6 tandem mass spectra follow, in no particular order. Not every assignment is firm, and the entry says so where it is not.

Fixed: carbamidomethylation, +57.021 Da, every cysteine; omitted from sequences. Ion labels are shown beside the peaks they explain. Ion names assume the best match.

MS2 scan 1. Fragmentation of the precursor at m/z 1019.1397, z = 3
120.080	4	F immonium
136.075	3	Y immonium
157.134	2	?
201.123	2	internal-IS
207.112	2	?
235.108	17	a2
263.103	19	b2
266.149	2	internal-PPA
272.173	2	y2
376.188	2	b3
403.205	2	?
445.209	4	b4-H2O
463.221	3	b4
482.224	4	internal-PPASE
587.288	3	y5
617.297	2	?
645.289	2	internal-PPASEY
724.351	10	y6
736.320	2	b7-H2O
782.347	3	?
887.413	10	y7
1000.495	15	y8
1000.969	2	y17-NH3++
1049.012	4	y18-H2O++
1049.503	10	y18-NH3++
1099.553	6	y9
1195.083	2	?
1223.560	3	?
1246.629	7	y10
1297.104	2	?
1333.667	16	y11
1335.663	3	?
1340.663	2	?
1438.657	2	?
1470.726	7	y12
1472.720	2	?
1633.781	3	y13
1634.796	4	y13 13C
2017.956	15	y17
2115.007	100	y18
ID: DFISFGSGEPPASEYHSFVLYHNNSPR at M+1
Assignment confidence: confident
PTMs: none | Explained intensity: 91% | Measured neutral mass: 3054.397 Da (M+1 peak)

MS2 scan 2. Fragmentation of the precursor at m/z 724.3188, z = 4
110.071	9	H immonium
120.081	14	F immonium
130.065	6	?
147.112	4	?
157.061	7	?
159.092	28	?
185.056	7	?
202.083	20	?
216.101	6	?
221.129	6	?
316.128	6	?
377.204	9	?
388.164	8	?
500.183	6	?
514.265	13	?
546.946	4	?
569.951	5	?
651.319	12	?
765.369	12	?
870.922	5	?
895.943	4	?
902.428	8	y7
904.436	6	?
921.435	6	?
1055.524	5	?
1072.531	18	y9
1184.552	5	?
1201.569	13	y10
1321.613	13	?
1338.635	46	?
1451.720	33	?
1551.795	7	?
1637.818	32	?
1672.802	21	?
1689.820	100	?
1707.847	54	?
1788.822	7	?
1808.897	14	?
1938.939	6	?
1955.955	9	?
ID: GSLAGSVGCCSDRQEEEGLEFLDHLE
Assignment confidence: tentative
Measured neutral mass: 2893.246 Da

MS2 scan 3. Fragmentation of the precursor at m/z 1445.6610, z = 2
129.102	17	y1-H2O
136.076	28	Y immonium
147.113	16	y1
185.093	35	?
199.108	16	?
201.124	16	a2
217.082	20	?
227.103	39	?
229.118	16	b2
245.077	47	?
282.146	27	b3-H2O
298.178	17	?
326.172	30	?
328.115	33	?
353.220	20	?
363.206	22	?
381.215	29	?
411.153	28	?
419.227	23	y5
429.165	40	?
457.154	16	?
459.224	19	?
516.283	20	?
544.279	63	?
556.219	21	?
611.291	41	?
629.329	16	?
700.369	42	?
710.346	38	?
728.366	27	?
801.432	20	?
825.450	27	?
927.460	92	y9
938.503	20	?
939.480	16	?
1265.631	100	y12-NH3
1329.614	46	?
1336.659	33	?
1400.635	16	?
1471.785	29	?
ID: VEAEDVGVYYCAHN[Deamidated]LELPYTFGGGTK
Assignment confidence: doubtful
Measured neutral mass: 2889.307 Da

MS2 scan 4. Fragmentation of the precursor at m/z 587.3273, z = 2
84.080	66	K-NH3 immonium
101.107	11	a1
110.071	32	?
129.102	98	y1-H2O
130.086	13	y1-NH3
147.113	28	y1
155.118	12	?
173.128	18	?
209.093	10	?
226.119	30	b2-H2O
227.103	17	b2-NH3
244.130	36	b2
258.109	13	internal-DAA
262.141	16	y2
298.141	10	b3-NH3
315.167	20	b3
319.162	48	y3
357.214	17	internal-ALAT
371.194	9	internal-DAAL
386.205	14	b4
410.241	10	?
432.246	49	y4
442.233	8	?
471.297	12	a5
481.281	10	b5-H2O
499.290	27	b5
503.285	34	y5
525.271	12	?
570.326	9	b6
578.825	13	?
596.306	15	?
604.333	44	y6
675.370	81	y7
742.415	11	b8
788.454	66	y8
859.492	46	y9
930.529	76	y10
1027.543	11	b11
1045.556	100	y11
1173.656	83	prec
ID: KDAALATALGDK
Assignment confidence: confident
PTMs: none | Error: -0.0 ppm | Explained intensity: 90% | Measured neutral mass: 1172.640 Da

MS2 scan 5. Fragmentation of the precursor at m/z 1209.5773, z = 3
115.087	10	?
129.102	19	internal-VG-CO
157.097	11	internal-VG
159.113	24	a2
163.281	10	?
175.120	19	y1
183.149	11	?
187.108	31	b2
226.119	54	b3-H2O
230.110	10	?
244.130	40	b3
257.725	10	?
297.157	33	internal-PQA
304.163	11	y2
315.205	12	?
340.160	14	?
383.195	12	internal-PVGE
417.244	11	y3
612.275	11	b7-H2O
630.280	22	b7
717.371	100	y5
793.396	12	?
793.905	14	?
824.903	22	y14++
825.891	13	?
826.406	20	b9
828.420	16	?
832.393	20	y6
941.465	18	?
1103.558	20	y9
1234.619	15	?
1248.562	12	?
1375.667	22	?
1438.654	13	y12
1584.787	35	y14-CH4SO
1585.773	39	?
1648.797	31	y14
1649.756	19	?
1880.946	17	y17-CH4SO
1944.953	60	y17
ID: SVGVGDDPVGESLENPQPQAPLGMM[Oxidation]TGLDHYIER at M+2
Assignment confidence: tentative
Lower-ranked matches: SVGVGDDPVGESLENPQPQAPLGM[Oxidation]MTGLDHYIER at M+2 (doubtful)
Measured neutral mass: 3625.710 Da (M+2 peak)

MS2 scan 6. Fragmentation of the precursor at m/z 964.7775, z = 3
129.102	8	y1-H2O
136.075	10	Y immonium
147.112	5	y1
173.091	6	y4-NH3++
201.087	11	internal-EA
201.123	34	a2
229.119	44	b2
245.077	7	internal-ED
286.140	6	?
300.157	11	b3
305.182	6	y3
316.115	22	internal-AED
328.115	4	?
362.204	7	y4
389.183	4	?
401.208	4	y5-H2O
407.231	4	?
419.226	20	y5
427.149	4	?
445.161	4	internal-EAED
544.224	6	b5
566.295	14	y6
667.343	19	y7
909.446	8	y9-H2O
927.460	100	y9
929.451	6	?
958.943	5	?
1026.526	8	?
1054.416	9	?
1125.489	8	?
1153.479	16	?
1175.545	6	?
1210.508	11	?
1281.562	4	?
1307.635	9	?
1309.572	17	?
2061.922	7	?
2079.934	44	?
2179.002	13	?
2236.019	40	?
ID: VEAEDVGVYYCAHN[Deamidated]LELPYTFGGGTK at M+2
Assignment confidence: leaning
Lower-ranked matches: VEAEDVGVYYCAHNLELPYTFGGGTK at M+3 (doubtful)
Measured neutral mass: 2891.311 Da (M+2 peak)

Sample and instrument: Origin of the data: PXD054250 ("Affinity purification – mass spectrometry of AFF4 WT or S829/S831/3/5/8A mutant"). The analysed material came from Homo sapiens. The sample was digested using trypsin. MS used: Orbitrap Fusion Lumos. Fragment peaks have been charge-reduced to 1+ wherever their charge could be determined.